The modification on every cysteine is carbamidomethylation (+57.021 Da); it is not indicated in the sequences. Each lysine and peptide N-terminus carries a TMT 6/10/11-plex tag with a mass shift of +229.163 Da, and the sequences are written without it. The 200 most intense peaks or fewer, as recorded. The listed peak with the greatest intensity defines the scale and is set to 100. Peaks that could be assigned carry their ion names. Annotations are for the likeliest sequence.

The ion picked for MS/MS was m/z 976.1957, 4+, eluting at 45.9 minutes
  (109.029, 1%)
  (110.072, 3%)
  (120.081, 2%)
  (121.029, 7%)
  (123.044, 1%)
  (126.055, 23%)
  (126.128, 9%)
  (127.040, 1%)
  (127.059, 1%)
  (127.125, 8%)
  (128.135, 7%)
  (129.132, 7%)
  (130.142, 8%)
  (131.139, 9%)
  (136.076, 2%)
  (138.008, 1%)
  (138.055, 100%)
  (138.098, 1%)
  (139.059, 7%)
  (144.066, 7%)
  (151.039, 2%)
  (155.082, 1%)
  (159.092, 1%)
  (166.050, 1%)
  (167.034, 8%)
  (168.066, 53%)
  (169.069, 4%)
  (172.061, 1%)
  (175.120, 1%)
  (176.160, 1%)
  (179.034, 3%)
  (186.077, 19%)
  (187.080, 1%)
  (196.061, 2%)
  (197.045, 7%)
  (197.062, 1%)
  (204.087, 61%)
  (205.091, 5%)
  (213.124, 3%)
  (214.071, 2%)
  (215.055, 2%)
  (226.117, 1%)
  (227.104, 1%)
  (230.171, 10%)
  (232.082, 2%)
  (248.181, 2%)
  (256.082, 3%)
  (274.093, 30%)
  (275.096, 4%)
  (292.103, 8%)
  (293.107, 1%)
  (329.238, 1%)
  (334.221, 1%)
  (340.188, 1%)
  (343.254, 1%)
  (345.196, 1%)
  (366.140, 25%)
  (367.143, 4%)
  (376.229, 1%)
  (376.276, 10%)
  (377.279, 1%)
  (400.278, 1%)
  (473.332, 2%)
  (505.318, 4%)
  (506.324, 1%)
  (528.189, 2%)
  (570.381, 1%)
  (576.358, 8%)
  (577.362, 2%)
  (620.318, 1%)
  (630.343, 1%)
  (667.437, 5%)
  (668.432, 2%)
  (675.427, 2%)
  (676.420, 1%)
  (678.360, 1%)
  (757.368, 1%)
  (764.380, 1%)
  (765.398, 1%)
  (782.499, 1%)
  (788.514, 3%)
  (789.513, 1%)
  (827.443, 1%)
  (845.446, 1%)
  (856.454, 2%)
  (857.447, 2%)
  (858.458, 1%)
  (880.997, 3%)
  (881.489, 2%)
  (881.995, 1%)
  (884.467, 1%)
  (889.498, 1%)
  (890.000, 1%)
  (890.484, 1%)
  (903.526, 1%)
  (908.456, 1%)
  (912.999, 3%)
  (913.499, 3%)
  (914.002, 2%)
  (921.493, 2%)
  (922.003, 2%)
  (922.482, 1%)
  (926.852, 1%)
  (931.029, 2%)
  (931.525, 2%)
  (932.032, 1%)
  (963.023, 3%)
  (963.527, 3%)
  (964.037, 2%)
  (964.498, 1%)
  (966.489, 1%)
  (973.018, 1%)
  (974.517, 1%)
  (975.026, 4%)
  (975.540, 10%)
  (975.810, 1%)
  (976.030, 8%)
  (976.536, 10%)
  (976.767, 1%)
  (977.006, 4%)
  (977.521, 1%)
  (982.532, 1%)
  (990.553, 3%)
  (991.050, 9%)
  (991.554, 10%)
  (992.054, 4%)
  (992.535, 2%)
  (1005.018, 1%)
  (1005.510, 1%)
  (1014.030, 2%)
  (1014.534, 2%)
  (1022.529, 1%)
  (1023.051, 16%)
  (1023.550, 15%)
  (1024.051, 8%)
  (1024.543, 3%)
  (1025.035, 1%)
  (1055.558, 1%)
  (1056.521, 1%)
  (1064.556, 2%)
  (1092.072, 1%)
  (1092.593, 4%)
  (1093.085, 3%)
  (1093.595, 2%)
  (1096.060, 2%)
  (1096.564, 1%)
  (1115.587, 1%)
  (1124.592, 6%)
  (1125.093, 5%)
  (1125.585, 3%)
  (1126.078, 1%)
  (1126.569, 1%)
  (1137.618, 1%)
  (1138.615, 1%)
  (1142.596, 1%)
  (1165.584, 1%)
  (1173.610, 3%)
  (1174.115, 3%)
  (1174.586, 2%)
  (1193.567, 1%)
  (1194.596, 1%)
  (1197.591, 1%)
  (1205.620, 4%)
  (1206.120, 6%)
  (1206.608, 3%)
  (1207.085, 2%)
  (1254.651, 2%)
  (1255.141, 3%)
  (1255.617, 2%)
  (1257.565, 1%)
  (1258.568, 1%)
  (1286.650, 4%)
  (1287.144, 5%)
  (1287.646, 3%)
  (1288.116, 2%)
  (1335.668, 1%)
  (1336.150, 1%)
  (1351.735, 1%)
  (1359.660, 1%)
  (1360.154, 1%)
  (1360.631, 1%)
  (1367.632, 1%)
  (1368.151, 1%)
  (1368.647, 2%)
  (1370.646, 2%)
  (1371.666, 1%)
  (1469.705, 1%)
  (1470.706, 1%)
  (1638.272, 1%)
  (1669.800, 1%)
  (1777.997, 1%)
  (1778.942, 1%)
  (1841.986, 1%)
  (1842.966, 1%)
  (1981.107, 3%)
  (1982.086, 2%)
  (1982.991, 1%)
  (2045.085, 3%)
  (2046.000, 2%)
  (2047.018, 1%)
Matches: no reliable match
Measured neutral mass: 3900.754 Da

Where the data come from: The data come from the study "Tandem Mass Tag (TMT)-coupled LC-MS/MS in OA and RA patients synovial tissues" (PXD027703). Sample species: Homo sapiens. The sample: run type: fraction series; material: synovial tissue; mixed groups: rheumatoid arthritis pools and osteoarthritis pools; extract: high pH reversed-phase peptide fraction. Proteolysis: trypsin. For these measurements the instrument was Q Exactive and fragmentation was done by HCD.